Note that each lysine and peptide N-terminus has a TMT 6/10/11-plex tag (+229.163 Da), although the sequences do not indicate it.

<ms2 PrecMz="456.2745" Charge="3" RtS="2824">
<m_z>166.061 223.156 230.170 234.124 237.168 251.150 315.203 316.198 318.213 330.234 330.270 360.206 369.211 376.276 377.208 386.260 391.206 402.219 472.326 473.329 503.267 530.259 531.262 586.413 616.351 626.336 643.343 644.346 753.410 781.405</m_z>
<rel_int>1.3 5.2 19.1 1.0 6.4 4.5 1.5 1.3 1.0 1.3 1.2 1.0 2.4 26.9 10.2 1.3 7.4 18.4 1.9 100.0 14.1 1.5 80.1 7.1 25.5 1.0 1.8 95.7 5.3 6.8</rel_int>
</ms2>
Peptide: GDELHLPK [99%]
Modifications: only the fixed ones; Chemical formula: C56[13C]8H105N13[15N]2O17; Precursor mass error: -0.4 ppm; Intensity explained: 94%; Backbone bonds with an ion: 6 of 7; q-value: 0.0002; Source protein: Solute carrier family 66 member 2 (BcDNA:SD10385, M9PEZ6); Residues: 112-119; Species: Drosophila melanogaster; Precursor neutral mass: 1365.802 Da; Residues the ladder does not order: G1-D2
Fragment assignments: internal LH-CO at 223.156; intact tag at 230.170; y2 2+ at 237.168; internal LH at 251.150; y1 at 376.276; b5 2+ at 391.206; b2 at 402.219; y2 at 473.329; a3 at 503.267; b3 at 531.262; y3 at 586.413; a4 at 616.351; b4-H2O at 626.336; b4 at 644.346; a5 at 753.410; b5 at 781.405

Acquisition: Origin (species): Drosophila melanogaster. Recorded for this sample: run type: fraction series; strain: w1118; material: thorax (skeletal muscle), male; mixed conditions: age 1 week and 8 weeks; fraction: 13. Digestion was done with trypsin. Acquisition details: instrument Orbitrap Fusion, fragmentation HCD.